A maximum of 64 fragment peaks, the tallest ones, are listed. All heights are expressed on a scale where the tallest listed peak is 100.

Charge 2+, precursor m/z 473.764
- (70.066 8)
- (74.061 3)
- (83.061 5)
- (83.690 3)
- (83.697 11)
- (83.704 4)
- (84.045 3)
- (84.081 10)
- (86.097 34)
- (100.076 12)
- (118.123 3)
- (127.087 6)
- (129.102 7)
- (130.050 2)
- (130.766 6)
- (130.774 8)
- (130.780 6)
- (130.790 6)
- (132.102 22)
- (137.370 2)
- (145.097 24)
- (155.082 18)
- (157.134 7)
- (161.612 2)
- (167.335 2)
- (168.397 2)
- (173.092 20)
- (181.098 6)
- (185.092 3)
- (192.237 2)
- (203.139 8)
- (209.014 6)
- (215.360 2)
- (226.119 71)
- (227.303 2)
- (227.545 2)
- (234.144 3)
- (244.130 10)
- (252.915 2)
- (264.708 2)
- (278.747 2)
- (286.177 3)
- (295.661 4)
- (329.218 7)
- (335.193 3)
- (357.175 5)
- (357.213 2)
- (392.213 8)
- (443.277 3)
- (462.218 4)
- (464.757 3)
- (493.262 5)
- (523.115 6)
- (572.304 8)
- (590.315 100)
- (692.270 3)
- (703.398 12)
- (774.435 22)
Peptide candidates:
  ATALPTGTSK 0.99
PTMs: none | Chemical formula: C40H71N11O15 | Backbone bonds with an ion: 7 of 9 | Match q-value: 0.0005 | From protein: E3 ubiquitin-protein ligase SIAH1 (SIAH1, Q8IUQ4) | Position in protein: 6-15 | Organism: Homo sapiens | Neutral mass: 945.513 Da | Stretches of unproven order: A1-T2, S9-K10
Peak assignments: 234.144 [y2+ +SK], 335.193 [y3+ +T], 392.213 [y4+ +G], 493.262 [y5+ +T], 590.315 [y6+ +P], 295.661 [y6++], 703.398 [y7+ +L], 774.435 [y8+ +A], 173.092 [b2+ +AT], 244.130 [b3+ +A], 357.213 [b4+ +L], 129.102 [y1-H2O+], 572.304 [y6-H2O+], 155.082 [b2-H2O+], 226.119 [b3-H2O+], 145.097 [a2+], 329.218 [a4+], 464.757 [precursor-H2O++], 286.177 [int. TAL], 357.175 [int. PTGT], 70.066 [Imm-P], 74.061 [Imm-T], 84.081 [Imm-K-NH3], 86.097 [Imm-L/I]

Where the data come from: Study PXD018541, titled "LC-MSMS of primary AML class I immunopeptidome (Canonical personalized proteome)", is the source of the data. The biological material was derived from Homo sapiens. No protease digestion was performed before the peptides were measured. These spectra were measured on Q Exactive HF.